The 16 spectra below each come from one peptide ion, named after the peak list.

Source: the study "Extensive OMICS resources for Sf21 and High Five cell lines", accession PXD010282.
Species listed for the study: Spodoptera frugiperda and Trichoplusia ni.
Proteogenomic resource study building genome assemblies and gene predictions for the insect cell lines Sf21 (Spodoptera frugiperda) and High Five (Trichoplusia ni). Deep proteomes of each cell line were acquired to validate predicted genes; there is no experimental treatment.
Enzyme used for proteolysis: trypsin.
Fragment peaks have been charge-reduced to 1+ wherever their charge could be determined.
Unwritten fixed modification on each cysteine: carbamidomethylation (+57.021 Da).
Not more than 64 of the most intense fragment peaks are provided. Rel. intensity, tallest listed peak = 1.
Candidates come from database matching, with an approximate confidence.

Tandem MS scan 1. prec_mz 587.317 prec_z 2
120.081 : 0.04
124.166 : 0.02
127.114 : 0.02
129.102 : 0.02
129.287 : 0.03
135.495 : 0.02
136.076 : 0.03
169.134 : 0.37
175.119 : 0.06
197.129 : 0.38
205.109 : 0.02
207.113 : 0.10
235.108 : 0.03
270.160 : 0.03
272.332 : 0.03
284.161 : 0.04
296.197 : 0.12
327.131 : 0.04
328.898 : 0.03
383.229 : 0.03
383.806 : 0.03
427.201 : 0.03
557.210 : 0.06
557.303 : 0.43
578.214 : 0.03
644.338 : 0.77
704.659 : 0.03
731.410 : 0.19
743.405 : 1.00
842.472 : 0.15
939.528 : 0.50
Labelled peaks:
y1 +R: 175.12
y5: 557.30
y6 +S: 644.34
y7 +V: 743.41
y8 +V: 842.47
y9 +P: 939.53
b2 +FS: 235.11
a2: 207.11
int PV-CO: 169.13
int PV: 197.13
int SPV: 284.16
int PVV: 296.20
int SPVV: 383.23
Imm-F: 120.08
First choice: FSPVVSPSPTR [almost certain]

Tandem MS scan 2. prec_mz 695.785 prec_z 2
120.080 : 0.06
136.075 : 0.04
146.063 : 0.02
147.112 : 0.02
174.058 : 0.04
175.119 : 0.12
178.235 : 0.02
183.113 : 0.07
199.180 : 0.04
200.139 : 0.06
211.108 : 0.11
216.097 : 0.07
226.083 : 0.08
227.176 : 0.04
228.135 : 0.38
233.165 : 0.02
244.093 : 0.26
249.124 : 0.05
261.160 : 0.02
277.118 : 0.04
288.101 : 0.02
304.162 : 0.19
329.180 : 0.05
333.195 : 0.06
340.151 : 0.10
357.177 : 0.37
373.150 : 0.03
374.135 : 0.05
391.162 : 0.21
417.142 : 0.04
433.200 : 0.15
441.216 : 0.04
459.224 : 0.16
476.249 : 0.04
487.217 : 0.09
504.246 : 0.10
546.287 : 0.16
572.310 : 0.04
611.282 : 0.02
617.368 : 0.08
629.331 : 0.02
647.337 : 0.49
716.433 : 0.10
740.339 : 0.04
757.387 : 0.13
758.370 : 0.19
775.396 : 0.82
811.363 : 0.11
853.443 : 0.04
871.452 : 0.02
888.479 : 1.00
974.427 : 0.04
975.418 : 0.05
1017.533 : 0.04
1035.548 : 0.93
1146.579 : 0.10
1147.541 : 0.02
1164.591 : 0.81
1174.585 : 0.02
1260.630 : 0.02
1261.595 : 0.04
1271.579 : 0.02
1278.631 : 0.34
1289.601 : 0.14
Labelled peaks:
y1 +K: 147.11
y2 +W: 333.20
y4 +YD: 611.28
y6 +AE: 811.36
y7 +Y: 974.43
b1 +[Acetyl]-M: 174.06
b2 +N: 288.10
b3 +E: 417.14
a1: 146.06
Imm-Y: 136.08
First choice: [Acetyl]-MNEYAEYDWK [highly likely]

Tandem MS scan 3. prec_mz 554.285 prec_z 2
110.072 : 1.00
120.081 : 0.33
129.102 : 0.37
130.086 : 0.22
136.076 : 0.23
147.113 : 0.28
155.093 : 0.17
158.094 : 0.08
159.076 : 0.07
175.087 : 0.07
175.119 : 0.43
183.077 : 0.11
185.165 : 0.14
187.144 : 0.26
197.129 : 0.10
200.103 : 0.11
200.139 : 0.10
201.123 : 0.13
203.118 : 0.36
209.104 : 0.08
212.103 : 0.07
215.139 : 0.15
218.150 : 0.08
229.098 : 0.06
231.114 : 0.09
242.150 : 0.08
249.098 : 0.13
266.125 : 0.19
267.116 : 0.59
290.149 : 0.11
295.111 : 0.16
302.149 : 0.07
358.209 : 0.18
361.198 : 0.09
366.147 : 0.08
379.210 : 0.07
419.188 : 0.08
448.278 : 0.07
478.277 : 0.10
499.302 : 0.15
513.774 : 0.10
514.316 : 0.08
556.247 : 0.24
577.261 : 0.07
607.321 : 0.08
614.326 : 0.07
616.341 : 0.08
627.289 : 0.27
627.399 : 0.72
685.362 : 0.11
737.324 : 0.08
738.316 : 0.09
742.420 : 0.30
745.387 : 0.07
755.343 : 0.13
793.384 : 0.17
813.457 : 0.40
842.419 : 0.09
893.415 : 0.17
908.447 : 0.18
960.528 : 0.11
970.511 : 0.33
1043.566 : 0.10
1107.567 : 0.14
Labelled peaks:
y1 +K: 147.11
y4 +PGG: 358.21
y6 +LR: 627.40
y7 +D: 742.42
y8 +A: 813.46
y9 +F: 960.53
b2 +M[Oxidation]F: 295.11
b3 +A: 366.15
y1-H2O: 129.10
y1-NH3: 130.09
b2-CH4SO: 231.11
b3-CH4SO: 302.15
a2: 267.12
precursor: 1107.57
int PGG: 212.10
Imm-F: 120.08
First choice: M[Oxidation]FADLRPGGK [almost certain]

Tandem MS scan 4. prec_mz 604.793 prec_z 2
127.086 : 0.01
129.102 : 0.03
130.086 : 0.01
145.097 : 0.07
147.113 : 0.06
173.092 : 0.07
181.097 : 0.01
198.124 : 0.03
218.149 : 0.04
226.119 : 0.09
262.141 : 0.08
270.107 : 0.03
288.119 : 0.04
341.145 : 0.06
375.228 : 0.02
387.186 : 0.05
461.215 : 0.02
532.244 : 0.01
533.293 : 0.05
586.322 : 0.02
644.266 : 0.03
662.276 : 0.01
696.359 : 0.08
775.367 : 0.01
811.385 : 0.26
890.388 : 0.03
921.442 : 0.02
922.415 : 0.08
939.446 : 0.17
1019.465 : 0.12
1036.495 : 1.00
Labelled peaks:
y1 +K: 147.11
y2 +D: 262.14
y3 +I: 375.23
y5 +GT: 533.29
y6 +Y: 696.36
y7 +D: 811.39
y8 +Q: 939.45
y9 +P: 1036.50
b2 +AT: 173.09
y1-H2O: 129.10
y1-NH3: 130.09
y8-NH3: 922.42
y8-H2O 2+: 461.22
y9-NH3: 1019.47
a2: 145.10
int PQ-CO: 198.12
int PQ: 226.12
int PQD: 341.15
int GTID: 387.19
int PQDYGT: 662.28
First choice: ATPQDYGTIDK [almost certain]

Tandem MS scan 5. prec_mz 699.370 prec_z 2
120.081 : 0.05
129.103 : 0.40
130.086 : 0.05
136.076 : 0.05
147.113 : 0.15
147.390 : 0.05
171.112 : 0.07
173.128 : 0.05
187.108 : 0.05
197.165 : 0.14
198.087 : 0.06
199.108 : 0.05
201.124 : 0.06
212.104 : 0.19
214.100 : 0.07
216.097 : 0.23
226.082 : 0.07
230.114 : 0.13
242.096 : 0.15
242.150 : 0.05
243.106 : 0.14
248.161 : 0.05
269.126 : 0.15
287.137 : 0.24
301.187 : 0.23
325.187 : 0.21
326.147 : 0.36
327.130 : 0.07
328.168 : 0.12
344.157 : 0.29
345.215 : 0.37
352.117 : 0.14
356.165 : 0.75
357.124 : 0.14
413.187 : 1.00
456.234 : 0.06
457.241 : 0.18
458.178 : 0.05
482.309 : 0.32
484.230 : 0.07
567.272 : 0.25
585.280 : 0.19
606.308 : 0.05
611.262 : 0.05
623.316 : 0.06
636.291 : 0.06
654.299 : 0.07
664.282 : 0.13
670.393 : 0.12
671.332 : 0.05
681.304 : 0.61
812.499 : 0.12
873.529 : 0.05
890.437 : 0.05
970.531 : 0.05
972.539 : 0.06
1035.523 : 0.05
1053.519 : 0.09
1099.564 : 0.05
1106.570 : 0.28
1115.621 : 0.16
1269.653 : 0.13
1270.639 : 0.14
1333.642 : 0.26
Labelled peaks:
y1 +K: 147.11
y2 +T: 248.16
y3 +P: 345.22
y10: 1106.57
y11 +Y: 1269.65
b9: 1053.52
y1-H2O: 129.10
y1-NH3: 130.09
b9-H2O: 1035.52
b10-NH3 2+: 567.27
Imm-F: 120.08
Imm-Y: 136.08
First choice: KYGDFLDLTPTK [highly likely]

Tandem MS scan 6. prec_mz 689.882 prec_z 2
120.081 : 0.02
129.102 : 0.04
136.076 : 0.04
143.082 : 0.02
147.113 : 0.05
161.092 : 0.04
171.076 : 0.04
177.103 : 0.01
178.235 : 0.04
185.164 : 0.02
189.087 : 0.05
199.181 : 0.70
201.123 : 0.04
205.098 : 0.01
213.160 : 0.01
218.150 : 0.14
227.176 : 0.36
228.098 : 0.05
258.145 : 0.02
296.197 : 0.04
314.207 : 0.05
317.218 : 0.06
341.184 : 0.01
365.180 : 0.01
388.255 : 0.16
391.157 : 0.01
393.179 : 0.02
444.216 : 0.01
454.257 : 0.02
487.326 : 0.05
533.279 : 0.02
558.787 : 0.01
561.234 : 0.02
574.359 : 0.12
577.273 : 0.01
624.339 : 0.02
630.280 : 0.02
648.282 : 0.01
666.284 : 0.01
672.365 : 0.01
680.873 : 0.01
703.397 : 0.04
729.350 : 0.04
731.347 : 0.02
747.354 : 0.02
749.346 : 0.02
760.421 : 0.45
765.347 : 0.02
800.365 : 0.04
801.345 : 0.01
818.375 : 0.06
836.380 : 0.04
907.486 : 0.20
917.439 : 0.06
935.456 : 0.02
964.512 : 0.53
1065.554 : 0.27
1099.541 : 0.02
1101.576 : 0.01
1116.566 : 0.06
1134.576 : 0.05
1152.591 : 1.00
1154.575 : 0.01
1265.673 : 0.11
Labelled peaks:
y1 +K: 147.11
y2 +A: 218.15
y3 +V: 317.22
y4 +A: 388.26
y5 +V: 487.33
y6 +S: 574.36
y7 +E: 703.40
y8 +G: 760.42
y9 +F: 907.49
y10 +G: 964.51
y11 +T: 1065.55
y11 2+: 533.28
y12 +S: 1152.59
y13 +L: 1265.67
b2 +IL: 227.18
b3 +S: 314.21
y1-H2O: 129.10
y2-NH3: 201.12
y12-H2O: 1134.58
y13-H2O 2+: 624.34
b3-H2O: 296.20
a2: 199.18
precursor-H2O 2+: 680.87
int ST-CO: 161.09
int ST-H2O: 171.08
int GF-CO: 177.10
int ST: 189.09
int GF: 205.10
int SVA: 258.15
int STGF: 393.18
Imm-F: 120.08
First choice: ILSTGFGESVAVAK [almost certain]

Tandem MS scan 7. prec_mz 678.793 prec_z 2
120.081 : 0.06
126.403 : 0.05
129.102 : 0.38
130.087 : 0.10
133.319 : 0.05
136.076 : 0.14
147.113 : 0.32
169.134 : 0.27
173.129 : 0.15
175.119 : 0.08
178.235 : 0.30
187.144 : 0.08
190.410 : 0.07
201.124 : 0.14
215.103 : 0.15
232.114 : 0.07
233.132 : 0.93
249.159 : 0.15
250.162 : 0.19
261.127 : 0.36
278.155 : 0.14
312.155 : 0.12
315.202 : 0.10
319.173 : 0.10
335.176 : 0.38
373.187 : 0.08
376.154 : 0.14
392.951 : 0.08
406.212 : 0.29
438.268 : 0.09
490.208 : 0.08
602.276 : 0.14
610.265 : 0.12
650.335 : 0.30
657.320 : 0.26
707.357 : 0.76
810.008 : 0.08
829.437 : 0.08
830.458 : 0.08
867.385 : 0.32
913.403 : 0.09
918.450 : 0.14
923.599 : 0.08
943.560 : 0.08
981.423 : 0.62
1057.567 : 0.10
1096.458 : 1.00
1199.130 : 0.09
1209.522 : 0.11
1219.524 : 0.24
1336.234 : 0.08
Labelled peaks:
y1 +K: 147.11
y2 +M: 278.16
y3 +G: 335.18
y4 +A: 406.21
y6 +PF: 650.34
y7 +G: 707.36
y8 +C: 867.39
y9 +N: 981.42
y10 +D: 1096.46
b2 +M[Oxidation]L: 261.13
b3 +D: 376.15
y1-H2O: 129.10
y1-NH3: 130.09
b3-CH4SO: 312.16
a2: 233.13
int GPFA: 373.19
Imm-F: 120.08
First choice: M[Oxidation]LDNCGPFAGMK [almost certain]

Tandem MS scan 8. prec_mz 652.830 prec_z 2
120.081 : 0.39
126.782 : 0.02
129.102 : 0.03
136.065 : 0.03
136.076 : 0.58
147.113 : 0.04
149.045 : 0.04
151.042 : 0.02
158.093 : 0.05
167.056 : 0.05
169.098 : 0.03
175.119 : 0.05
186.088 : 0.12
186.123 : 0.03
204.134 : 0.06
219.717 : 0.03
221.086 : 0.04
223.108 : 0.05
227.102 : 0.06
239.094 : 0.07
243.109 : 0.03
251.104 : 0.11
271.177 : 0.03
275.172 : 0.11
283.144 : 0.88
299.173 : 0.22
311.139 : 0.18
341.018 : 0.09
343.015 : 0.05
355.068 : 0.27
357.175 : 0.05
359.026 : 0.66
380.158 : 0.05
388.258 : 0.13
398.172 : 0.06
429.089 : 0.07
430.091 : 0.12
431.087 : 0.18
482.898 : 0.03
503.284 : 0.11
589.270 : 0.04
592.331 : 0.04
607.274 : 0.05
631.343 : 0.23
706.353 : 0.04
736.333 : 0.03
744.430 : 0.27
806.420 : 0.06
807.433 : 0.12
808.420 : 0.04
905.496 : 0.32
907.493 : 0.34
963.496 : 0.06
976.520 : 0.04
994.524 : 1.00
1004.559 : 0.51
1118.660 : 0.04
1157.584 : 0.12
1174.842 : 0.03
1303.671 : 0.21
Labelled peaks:
y1 +K: 147.11
y2 +G: 204.13
y3 +A: 275.17
y4 +L: 388.26
y5 +D: 503.28
y6 +Q: 631.34
y7 +I: 744.43
y8 +Y: 907.49
y9 +S: 994.52
y10 +Y: 1157.58
b2 +FY: 311.14
b3 +S: 398.17
y1-H2O: 129.10
y2-H2O: 186.12
y9-H2O: 976.52
b3-H2O: 380.16
a2: 283.14
int YS-CO: 223.11
int YS: 251.10
Imm-F: 120.08
Imm-Y: 136.08
First choice: FYSYIQDLAGK [almost certain]

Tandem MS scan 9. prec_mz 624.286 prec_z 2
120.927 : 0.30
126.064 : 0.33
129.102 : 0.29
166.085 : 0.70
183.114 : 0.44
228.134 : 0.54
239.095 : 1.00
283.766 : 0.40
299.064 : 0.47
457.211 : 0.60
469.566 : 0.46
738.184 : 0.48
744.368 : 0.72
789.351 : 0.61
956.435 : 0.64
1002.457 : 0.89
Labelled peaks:
y3 +M[Oxidation]YK: 457.21
y6 +TSV: 744.37
b2 +IN: 228.13
y1-H2O: 129.10
y8-CH4SO: 956.44
First choice: INEM[Oxidation]TSVM[Oxidation]YK [highly likely]

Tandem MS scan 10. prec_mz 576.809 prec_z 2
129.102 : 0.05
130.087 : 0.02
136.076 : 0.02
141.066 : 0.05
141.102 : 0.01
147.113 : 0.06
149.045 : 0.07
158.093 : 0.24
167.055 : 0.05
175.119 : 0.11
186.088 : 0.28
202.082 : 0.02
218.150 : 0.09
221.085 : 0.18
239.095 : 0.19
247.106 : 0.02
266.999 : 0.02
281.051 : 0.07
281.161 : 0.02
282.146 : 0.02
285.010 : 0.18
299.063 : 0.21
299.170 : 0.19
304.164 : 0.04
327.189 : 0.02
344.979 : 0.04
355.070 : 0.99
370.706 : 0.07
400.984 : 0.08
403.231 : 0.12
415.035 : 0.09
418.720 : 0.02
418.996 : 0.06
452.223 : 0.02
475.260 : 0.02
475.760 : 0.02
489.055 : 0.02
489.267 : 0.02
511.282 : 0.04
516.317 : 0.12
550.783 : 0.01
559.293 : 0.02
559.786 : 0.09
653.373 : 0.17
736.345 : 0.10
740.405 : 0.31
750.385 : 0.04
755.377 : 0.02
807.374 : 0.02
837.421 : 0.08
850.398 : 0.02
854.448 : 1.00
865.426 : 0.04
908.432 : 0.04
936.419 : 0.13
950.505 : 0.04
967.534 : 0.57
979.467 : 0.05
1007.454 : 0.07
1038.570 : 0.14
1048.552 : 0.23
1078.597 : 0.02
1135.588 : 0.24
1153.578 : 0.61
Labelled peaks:
y1 +R: 175.12
y2 +E: 304.16
y3 +V: 403.23
y4 +L: 516.32
y5 +H: 653.37
y5 2+: 327.19
y6 +S: 740.41
y6 2+: 370.71
y7 +N: 854.45
y8 +L: 967.53
y9 +A: 1038.57
b2 +NA: 186.09
b3 +L: 299.17
b7: 750.39
y7-NH3: 837.42
y7-H2O 2+: 418.72
y8-NH3: 950.51
y8-H2O 2+: 475.26
y8-NH3 2+: 475.76
b3-H2O: 281.16
b3-NH3: 282.15
a2: 158.09
int NS: 202.08
int LNSH: 452.22
First choice: NALNSHLVER [almost certain]

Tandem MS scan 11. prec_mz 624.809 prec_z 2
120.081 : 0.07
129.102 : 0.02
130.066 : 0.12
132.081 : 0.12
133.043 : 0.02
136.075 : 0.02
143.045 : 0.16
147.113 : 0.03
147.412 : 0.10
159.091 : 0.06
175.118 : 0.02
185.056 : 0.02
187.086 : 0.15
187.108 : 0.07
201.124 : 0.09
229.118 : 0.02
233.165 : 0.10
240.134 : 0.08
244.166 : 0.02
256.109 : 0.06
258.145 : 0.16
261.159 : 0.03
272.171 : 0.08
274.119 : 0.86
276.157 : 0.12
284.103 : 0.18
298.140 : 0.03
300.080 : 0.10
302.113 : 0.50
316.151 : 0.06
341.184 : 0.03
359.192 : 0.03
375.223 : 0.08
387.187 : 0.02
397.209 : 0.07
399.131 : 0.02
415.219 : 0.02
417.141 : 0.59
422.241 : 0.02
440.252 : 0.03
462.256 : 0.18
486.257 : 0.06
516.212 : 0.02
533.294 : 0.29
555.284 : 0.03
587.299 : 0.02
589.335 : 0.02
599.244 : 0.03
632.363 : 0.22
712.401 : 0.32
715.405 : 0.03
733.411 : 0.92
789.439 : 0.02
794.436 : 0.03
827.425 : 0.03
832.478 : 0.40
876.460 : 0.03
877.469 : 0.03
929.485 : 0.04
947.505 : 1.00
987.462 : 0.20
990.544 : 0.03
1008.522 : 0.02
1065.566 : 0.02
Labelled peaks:
y1 +K: 147.11
y2 +E: 276.16
y3 +V: 375.22
y4 +S: 462.26
y5 +A: 533.29
y6 +V: 632.36
y7 +T: 733.41
y8 +V: 832.48
y9 +D: 947.51
b2 +DW: 302.11
b3 +D: 417.14
b4 +V: 516.21
y1-H2O: 129.10
y2-H2O: 258.15
y7-H2O: 715.41
y9-H2O: 929.49
b2-H2O: 284.10
b3-H2O: 399.13
b5-H2O: 599.24
a2: 274.12
int SV: 187.11
int VT: 201.12
int VE: 229.12
int DVT-H2O: 298.14
int DVT: 316.15
int TVAS: 359.19
int ASVE: 387.19
int DVTV: 415.22
Imm-W: 159.09
First choice: DWDVTVASVEK [almost certain]

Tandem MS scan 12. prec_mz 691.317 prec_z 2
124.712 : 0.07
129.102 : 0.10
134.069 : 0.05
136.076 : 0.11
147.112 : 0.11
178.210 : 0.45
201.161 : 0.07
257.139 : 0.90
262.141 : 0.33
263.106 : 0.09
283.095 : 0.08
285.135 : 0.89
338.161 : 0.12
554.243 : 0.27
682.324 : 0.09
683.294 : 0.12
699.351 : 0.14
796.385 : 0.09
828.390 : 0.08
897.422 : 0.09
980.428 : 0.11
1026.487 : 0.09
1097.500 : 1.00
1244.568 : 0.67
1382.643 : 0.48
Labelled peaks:
y1 +K: 147.11
y2 +D: 262.14
y4 +YE: 554.24
y5 +E: 683.29
y6 +L: 796.39
y7 +T: 897.42
y9 +AE: 1097.50
y10 +F: 1244.57
b2 +HF: 285.14
b6: 699.35
b7 +E: 828.39
y1-H2O: 129.10
b3-H2O: 338.16
a2: 257.14
Imm-Y: 136.08
First choice: HFAETLEYEDK [almost certain]

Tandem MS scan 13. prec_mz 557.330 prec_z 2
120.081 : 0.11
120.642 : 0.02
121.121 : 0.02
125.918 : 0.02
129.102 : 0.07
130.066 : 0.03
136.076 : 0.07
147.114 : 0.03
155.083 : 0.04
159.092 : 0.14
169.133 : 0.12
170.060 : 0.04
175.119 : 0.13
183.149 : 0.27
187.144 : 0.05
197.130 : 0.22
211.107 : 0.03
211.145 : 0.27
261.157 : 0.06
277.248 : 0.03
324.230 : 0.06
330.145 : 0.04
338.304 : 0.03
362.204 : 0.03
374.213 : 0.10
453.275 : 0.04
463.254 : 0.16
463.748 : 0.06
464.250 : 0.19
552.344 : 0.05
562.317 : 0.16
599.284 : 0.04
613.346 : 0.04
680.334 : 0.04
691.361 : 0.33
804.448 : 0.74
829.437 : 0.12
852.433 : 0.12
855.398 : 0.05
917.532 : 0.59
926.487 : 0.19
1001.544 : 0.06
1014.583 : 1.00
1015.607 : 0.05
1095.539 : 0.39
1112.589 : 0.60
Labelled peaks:
y1 +K: 147.11
y2 +N: 261.16
y3 +T: 362.20
y4 +T: 463.25
y5 +V: 562.32
y6 +E: 691.36
y7 +L: 804.45
y8 +L: 917.53
y9 +P: 1014.58
b2 +VP: 197.13
b5 +LLE: 552.34
y1-H2O: 129.10
a2: 169.13
int PL-CO: 183.15
int PL: 211.15
int PLL: 324.23
int PLLE: 453.28
First choice: VPLLEVTTNK [almost certain]

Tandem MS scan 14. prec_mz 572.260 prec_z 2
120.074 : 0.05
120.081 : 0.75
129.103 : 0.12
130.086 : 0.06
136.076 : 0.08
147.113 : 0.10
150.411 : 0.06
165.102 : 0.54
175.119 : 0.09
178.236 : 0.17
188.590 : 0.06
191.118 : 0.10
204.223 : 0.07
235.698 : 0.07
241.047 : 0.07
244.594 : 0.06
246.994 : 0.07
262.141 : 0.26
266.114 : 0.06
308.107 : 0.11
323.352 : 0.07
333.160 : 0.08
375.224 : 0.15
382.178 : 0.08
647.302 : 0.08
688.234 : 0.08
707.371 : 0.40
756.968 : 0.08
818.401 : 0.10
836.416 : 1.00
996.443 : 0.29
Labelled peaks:
y1 +K: 147.11
y2 +D: 262.14
y3 +L: 375.22
y6 +GQF: 707.37
y7 +E: 836.42
y8 +C: 996.44
b2 +FC: 308.11
y1-H2O: 129.10
y1-NH3: 130.09
y7-H2O: 818.40
Imm-F: 120.08
First choice: FCEGQFLDK [almost certain]

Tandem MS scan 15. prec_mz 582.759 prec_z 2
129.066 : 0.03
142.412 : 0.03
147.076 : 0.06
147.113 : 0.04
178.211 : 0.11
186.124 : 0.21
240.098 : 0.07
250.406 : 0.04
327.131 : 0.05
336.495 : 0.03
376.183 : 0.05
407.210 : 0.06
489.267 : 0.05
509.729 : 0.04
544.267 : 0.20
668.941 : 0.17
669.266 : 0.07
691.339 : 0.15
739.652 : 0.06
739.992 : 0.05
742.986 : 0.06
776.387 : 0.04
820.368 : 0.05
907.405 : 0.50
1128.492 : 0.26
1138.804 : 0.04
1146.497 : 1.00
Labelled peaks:
y3 +TMR: 407.21
y4 +H: 544.27
y5 +F: 691.34
y6 +E: 820.37
y7 +S: 907.41
y8-NH3 2+: 509.73
b2-H2O: 240.10
b3-H2O: 327.13
First choice: EQSEFHTMR [almost certain]

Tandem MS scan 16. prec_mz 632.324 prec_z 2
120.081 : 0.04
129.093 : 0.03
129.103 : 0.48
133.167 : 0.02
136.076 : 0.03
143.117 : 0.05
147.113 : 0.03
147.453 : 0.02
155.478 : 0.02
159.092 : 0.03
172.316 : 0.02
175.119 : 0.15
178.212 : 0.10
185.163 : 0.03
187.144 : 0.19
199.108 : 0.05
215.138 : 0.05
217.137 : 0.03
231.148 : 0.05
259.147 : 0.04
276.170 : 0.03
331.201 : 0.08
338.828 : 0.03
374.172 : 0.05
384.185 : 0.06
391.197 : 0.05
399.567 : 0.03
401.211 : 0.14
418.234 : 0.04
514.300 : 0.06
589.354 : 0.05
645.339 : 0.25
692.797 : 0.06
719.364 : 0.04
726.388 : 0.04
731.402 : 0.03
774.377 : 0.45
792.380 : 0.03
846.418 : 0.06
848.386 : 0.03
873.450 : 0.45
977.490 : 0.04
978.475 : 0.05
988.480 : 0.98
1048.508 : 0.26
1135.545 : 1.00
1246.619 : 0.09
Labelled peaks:
y1 +R: 175.12
y3 +PE: 401.21
y4 +L: 514.30
y5 +M: 645.34
y6 +E: 774.38
y7 +V: 873.45
y8 +D: 988.48
y9 +F: 1135.55
b2 +KF: 276.17
b3 +D: 391.20
y3-NH3: 384.19
b2-NH3: 259.15
b3-NH3: 374.17
Imm-F: 120.08
First choice: KFDVEMLPER [almost certain]